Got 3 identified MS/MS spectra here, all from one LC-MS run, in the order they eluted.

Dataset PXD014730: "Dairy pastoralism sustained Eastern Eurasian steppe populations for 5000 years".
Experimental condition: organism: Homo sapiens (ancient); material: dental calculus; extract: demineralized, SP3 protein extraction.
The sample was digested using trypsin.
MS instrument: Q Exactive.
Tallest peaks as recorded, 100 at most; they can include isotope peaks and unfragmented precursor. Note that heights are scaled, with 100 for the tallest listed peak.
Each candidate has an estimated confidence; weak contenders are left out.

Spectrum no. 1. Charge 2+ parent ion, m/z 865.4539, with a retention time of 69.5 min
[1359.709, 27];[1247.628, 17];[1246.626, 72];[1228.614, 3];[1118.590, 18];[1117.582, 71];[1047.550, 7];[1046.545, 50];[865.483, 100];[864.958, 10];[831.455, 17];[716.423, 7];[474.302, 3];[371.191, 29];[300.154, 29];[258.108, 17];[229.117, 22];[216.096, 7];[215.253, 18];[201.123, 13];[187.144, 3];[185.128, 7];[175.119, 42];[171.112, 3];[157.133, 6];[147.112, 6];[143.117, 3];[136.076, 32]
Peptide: LDAALEASQN(deam)ELSVIR
Match probability: 98%
Fragment ions: y1 = 175.119, y4 = 474.302, y6 = 716.423, y7 = 831.455, y9 = 1046.545, y10 = 1117.582, y11 = 1246.626, y12 = 1359.709, b2 = 229.117, b3 = 300.154, b4 = 371.191, y11-H2O = 1228.614, a2 = 201.123, internal AL-CO = 157.133, internal AL = 185.128, internal SQ = 216.096, internal DAA = 258.108, y9 isotope = 1047.550, y10 isotope = 1118.590, y11 isotope = 1247.628

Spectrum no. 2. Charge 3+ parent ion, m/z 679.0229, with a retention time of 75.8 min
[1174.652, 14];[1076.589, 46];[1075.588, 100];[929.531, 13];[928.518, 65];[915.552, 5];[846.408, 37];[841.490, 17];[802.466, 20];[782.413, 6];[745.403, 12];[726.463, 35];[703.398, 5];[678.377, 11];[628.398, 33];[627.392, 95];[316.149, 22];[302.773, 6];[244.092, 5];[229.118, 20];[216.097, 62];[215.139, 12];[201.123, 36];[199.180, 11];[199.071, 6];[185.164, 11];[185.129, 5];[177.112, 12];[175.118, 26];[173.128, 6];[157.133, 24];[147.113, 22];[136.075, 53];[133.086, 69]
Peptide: TNESLSDLVFSDVPGRVAK via the M+1 peak
Match probability: 99%
Fragment ions: y1 = 147.113, y6 = 627.392, y7 = 726.463, y8 = 841.490, y9 = 928.518, y10 = 1075.588, y11 = 1174.652, y14++ = 745.403, b2 = 216.097, y2-NH3 = 201.123, b2-NH3 = 199.071, internal DL = 229.118, internal NE = 244.092, internal LSD = 316.149, y6 isotope = 628.398, y10 isotope = 1076.589

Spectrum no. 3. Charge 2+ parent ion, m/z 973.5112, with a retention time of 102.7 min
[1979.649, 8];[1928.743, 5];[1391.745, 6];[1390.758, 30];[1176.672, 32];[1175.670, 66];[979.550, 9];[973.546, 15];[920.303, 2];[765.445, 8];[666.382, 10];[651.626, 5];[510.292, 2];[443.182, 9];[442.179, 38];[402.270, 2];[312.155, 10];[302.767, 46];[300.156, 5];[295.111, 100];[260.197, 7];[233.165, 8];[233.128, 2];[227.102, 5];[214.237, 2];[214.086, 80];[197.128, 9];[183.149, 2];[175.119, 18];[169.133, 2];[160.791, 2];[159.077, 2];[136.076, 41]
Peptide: FM(ox)FITNPVDVVTYAALK via the M+1 peak
Match probability: 98%
Fragment ions: y2 = 260.197, y4 = 402.270, y6 = 666.382, y7 = 765.445, y9 = 979.550, y11 = 1175.670, y13 = 1390.758, b2 = 295.111, b3 = 442.179, internal PV-CO = 169.133, internal PV = 197.128, internal PVD = 312.155, internal PVDVV = 510.292, imm. Y = 136.076, b3 isotope = 443.182, y11 isotope = 1176.672